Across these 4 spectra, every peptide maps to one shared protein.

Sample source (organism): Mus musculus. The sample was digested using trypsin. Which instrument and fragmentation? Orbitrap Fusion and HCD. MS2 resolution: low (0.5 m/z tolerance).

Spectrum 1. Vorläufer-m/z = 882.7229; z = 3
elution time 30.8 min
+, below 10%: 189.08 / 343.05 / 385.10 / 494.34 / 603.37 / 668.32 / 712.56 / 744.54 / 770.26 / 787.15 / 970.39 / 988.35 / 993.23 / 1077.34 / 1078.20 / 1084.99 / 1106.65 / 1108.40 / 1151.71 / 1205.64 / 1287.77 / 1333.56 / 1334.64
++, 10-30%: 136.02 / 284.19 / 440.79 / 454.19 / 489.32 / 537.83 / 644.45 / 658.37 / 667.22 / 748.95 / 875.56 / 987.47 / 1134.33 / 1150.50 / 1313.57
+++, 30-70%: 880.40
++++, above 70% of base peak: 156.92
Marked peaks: y2 (284.19), y3 (385.10), y6 (658.37), y9 (987.47), y9(2+) (494.34), y10 (1150.50), y11 (1313.57), y13(2+) (787.15), y19(2+) (1134.33), b7 (880.40), b7(2+) (440.79), b8(2+) (489.32), b9(2+) (537.83), b10 (1205.64), b10(2+) (603.37), b11 (1333.56), b11(2+) (667.22), b12(2+) (748.95), y9-17 (970.39), a2 (189.08), immonium Y (136.02), y9+i (988.35), b11+i (1334.64)
Possible sequences:
  SEYDRTQPPMQYYNSQGDTTHK	0.99

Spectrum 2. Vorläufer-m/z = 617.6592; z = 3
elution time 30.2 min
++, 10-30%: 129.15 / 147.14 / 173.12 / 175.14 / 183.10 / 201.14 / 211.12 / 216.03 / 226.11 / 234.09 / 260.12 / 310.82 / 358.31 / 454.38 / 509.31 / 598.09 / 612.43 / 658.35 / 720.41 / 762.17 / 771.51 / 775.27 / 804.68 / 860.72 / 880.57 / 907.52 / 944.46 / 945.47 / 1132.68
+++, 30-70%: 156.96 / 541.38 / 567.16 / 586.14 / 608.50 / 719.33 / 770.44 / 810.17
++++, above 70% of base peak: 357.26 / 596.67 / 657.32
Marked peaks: y1 (175.14), y6 (657.32), y7 (770.44), y8 (907.52), y8(2+) (454.38), y10 (1132.68), y10(2+) (567.16), y15(2+) (804.68), b6(2+) (310.82), b7 (719.33), b9 (944.46), b10(2+) (541.38), b11(2+) (598.09), y9-18(2+) (509.31), b2-18 (226.11), a1 (129.15), y6+i (658.35), y7+i (771.51), b9+i (945.47)
Possible sequences:
  RSGM[Oxidation]TAVPQHLGPSLQR	0.99

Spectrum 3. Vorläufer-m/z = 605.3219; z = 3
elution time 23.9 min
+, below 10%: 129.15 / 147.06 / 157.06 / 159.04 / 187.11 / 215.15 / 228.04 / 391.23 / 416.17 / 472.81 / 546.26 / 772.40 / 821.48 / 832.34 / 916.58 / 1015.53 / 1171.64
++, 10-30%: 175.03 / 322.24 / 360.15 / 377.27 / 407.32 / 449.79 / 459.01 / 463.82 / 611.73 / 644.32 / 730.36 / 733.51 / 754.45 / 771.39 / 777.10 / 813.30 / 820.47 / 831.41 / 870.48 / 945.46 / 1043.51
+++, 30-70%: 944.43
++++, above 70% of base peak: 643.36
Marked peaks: y1 (175.03), y3 (360.15), y5 (546.26), y6 (643.36), y6(2+) (322.24), y7 (771.39), y8 (870.48), b7 (730.36), b8 (831.41), b9 (944.43), b9(2+) (472.81), b10 (1043.51), b11 (1171.64), b16(2+) (820.47), y1-18 (157.06), b8-18(2+) (407.32), b9-18(2+) (463.82), b4 or b8(2+) (416.17), b15-18(2+) or y7-17 (754.45), b8-18 or y15(2+) (813.30), y6+i (644.32), y7+i (772.40), b8+i (832.34), b9+i (945.46)
Possible sequences:
  TSRAEGQTLVQPSVANR	0.99

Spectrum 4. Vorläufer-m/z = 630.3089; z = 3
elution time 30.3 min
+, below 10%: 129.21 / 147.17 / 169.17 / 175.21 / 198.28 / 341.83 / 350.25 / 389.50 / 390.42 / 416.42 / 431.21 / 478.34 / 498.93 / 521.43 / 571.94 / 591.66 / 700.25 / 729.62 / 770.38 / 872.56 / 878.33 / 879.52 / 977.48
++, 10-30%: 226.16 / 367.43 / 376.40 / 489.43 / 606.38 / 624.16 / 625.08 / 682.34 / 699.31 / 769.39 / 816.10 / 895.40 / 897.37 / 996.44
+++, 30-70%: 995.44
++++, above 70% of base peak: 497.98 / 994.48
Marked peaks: y1 (175.21), y4 (478.34), y5 (606.38), y6 (769.39), y7 (897.37), y8 (994.48), y8(2+) (497.98), b4 (431.21), b7 (699.31), b9 (895.40), y7-18 (879.52), y8-17 (977.48), b7-17 (682.34), b7+i (700.25), y6+i (770.38), y8+i (995.44)
Possible sequences:
  QTSNPNGPVPQYQTTTR	0.99

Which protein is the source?
Plakophilin-4 (Pkp4, Q68FH0).

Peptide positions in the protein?
TSRAEGQTLVQPSVANR (190-206), QTSNPNGPVPQYQTTTR (294-310), RSGMTAVPQHLGPSLQR (339-355), SEYDRTQPPMQYYNSQGDTTHK (1059-1080).

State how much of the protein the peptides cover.
Out of 1190 residues, 73; that is 6%.